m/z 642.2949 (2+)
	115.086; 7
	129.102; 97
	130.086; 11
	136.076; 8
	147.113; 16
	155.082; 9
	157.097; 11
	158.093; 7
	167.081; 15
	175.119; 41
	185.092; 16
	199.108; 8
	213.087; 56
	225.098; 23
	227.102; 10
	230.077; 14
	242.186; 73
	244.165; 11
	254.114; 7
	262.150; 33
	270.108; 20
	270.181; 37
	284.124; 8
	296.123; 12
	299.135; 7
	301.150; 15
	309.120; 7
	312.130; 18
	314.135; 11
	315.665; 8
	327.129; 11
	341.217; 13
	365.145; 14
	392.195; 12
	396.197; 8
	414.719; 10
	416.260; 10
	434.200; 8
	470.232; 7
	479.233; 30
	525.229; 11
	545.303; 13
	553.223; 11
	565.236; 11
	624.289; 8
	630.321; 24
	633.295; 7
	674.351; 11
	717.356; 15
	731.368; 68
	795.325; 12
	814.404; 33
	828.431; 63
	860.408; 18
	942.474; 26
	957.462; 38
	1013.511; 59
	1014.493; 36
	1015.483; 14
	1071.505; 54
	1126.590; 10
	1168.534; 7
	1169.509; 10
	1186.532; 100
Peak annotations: y1 (175.119), y3 (416.260), y4 (545.303), y5 (674.351), y6 (731.368), y7 (860.408), y8 (957.462), y8^2 (479.233), y10 (1071.505), y11 (1186.532), b2 (213.087), b3 (270.108), b4 (327.129), b6 (553.223), y1-17 (158.093), y8-18^2 (470.232), y11-17 (1169.509), b4-18 (309.120), a2 (185.092), a4 (299.135), a6 (525.229), p-18^2 (633.295), int GP (155.082), int PE-28 (199.108), int PE (227.102), int N[Deamidated]GG (230.077), int GPE (284.124)
Proposed sequence: PN[Deamidated]GGPEGEEQIR - 0.99
Modified residues: deamidation on N2 | Error: -2.9 ppm | Species: Homo sapiens

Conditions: Derived from Homo sapiens. Recorded for this sample: clinical group: histologically normal; time: adult; material: platelets; extract: SDS-PAGE gel protein fractionation; method: gel fractionation, LTQ Orbitrap Elite; fraction: 06. The fragmentation method was HCD.